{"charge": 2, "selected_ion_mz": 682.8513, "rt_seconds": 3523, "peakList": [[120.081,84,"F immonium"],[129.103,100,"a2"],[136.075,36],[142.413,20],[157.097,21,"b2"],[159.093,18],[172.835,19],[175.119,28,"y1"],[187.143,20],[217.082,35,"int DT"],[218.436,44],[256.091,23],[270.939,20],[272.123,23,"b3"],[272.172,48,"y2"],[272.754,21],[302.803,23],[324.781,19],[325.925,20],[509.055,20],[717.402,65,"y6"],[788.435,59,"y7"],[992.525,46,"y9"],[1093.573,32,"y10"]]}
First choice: GVDTGFAGFLQPR [99%]
Modifications: none; Calculated mass: 1363.6884 Da; Mass error: -0.3 ppm; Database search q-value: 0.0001; Termini: one end was not made by the enzyme

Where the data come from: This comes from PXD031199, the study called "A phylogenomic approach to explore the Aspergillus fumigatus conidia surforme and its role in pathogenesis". Sample details: material: conidial surface peptides (trypsin shaving); medium: potato dextrose agar. Proteins were cut into peptides with trypsin. The measurements were made on Q Exactive HF.